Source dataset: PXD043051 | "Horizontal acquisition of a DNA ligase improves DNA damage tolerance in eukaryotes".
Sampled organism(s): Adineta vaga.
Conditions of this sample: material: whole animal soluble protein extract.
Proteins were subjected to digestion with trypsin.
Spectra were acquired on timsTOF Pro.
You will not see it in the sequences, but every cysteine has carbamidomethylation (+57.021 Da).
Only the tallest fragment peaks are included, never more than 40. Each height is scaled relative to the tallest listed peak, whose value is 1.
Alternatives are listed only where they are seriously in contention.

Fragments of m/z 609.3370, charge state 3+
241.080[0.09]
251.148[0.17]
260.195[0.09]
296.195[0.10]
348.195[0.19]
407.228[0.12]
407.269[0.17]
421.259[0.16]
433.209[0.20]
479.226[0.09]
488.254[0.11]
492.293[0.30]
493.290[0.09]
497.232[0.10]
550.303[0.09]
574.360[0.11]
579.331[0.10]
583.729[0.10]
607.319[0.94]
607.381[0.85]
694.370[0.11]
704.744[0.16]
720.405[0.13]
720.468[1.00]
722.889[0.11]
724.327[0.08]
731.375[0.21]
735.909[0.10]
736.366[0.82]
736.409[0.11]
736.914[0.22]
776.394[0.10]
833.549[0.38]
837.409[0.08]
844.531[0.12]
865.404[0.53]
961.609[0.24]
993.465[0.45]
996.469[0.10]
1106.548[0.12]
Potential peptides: {"HLGIADEEQLLSIFIK": 0.99}
Peaks accounted for:
ion	m/z
b2	251.15
y2	260.20
internal SIF	348.20
y3	407.27
b4	421.26
b8++	433.21
b5	492.29
b9++	497.23
b6	607.32
y5	607.38
y12-H2O++	694.37
y6	720.47
b7	736.37
y7	833.55
a8	837.41
b8	865.40
y8	961.61
b9	993.47
b10	1106.55